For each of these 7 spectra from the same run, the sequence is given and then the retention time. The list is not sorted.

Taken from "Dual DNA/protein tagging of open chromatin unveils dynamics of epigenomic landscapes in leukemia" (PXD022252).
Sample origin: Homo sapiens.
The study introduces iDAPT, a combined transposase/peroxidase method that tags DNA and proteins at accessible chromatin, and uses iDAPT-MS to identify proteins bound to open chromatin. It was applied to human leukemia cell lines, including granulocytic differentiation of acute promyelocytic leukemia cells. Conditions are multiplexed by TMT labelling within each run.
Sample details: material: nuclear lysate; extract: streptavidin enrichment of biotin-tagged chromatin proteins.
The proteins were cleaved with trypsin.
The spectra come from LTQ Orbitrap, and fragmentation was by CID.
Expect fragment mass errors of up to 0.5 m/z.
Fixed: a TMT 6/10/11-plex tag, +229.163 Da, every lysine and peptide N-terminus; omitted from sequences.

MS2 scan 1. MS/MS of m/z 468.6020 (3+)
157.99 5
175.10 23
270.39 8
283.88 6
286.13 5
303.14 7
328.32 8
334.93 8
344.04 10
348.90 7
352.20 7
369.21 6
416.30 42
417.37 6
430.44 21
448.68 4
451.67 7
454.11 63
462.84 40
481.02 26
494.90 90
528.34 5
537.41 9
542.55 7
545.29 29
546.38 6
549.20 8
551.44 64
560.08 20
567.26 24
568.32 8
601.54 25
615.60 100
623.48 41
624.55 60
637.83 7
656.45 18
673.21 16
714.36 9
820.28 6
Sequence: RPTFQELQR
P(correct): 99%
What each peak is: y1-NH3 157.99, y1 175.10, y2-NH3 286.13, y2 303.14, y5-H2O++ 328.32, y3 416.30, y3 iso1 417.37, b5++ 430.44, precursor-H2O+++ 462.84, b6++ 494.90, y4-NH3 528.34, y4 545.29, y4 iso1 546.38, b7++ 551.44, b3-NH3 567.26, b3-NH3 iso1 568.32, b8++ 615.60, y5 673.21, b4-NH3 714.36, y6 820.28
RT: 11.8 min

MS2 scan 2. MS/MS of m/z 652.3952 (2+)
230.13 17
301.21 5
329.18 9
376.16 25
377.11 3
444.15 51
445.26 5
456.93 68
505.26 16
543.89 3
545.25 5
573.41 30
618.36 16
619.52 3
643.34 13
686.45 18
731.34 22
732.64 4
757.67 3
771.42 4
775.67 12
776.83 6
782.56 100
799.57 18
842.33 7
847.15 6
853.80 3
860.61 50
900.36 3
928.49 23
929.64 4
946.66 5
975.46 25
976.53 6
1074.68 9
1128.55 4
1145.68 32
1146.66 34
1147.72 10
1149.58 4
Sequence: VDELLEK
P(correct): 99%
What each peak is: a1 301.21, b1 329.18, y1 376.16, y1 iso1 377.11, b2 444.15, b2 iso1 445.26, y2 505.26, a3 545.25, b3 573.41, y3 618.36, y3 iso1 619.52, precursor-H2O++ 643.34, b4 686.45, y4 731.34, a5 771.42, b5 799.57, y5-H2O 842.33, y5 860.61, b6 928.49, b6 iso1 929.64, y6 975.46, y6 iso1 976.53
RT: 46.7 min

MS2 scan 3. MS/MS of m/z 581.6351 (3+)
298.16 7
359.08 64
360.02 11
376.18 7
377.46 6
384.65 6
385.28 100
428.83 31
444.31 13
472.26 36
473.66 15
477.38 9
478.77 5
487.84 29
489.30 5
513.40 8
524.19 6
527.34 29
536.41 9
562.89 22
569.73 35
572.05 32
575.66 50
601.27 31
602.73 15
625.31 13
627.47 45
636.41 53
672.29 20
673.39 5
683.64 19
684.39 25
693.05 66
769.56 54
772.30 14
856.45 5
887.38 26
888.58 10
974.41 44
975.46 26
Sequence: FFTFDSPAELPSR
P(correct): 99%
What each peak is: y3 359.08, y3 iso1 360.02, y7-H2O++ 376.18, y7++ 385.28, y8++ 428.83, b5++ 444.31, y4 472.26, y9-H2O++ 477.38, b6-H2O++ 478.77, b6++ 487.84, b2 524.19, b7-H2O++ 527.34, b7++ 536.41, b8-H2O++ 562.89, b8++ 572.05, precursor-H2O+++ 575.66, y5 601.27, b3 625.31, b9-H2O++ 627.47, b9++ 636.41, y6 672.29, y6 iso1 673.39, y12++ or b10-H2O++ 683.64, b10++ 693.05, b4 772.30, y8 856.45, b5 887.38, b5 iso1 888.58, b6 974.41, b6 iso1 975.46
RT: 69.8 min

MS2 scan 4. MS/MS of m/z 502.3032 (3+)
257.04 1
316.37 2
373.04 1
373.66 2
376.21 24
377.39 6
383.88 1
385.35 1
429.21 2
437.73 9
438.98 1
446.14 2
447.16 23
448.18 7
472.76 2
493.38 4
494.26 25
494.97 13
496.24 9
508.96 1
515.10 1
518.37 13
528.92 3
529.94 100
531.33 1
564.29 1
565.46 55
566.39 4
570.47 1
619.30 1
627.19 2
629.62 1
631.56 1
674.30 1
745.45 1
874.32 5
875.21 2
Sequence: SSLEVELAAK
P(correct): 99%
What each peak is: y1 376.21, y1 iso1 377.39, b6++ 437.73, y2 447.16, y2 iso1 448.18, b7++ 494.26, y7++ 494.97, precursor-H2O+++ 496.24, y3 518.37, b8++ 529.94, b9++ 565.46, b6 874.32, b6 iso1 875.21
RT: 41.8 min

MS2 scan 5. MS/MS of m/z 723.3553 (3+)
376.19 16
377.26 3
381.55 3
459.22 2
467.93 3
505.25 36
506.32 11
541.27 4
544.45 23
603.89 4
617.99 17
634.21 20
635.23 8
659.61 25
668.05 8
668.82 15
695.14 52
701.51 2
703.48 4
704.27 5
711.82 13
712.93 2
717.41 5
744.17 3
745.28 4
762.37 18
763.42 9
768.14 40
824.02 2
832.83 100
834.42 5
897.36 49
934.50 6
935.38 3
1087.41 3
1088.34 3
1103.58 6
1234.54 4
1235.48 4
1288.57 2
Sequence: HEDFEEAFTAQEEK
P(correct): 99%
What each peak is: y1 376.19, y1 iso1 377.26, y6++ 467.93, y2 505.25, y2 iso1 506.32, y7++ 541.27, b7++ 544.45, b8++ 617.99, y3 634.21, y3 iso1 635.23, b9-H2O++ or b9-NH3++ 659.61, b10++ 704.27, precursor-H2O+++ 717.41, y4-NH3 745.28, y4 762.37, y4 iso1 763.42, b11++ 768.14, b12++ 832.83, b13++ 897.36, y6 934.50, y6 iso1 935.38, b7 1087.41, b8 1234.54, b8 iso1 1235.48
RT: 33.1 min

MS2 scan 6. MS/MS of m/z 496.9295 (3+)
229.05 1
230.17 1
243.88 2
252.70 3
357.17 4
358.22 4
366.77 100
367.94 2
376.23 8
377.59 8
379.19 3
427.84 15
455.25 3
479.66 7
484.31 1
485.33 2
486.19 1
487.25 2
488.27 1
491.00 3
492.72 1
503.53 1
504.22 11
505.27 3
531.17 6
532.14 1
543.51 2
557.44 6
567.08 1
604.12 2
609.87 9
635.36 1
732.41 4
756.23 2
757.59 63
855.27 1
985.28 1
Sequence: DGEPEPMQK
P(correct): 99%
What each peak is: y2++ 252.70, y4++ 366.77, y1 376.23, b5++ 379.19, b6++ 427.84, y6++ 479.66, precursor-H2O+++ 491.00, y2 504.22, y2 iso1 505.27, b3 531.17, b3 iso1 532.14, b8++ 557.44, y4 732.41, b5 757.59
RT: 11.2 min

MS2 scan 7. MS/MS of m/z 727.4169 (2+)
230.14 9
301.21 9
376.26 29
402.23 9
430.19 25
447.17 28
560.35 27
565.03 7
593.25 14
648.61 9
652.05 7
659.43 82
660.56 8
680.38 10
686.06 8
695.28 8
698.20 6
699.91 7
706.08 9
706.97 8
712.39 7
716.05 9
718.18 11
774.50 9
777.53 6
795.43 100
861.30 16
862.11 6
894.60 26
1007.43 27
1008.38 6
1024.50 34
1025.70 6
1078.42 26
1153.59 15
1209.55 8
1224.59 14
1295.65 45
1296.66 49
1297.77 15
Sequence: AEYSDVLAK
P(correct): 99%
What each peak is: b1 301.21, y1 376.26, a2 402.23, b2 430.19, y2 447.17, y3 560.35, b3 593.25, y4 659.43, y4 iso1 660.56, b4 680.38, precursor-H2O++ 718.18, y5 774.50, b5 795.43, b7 1007.43, b7 iso1 1008.38, y7 1024.50, y7 iso1 1025.70, b8 1078.42, y8 1153.59
RT: 31.9 min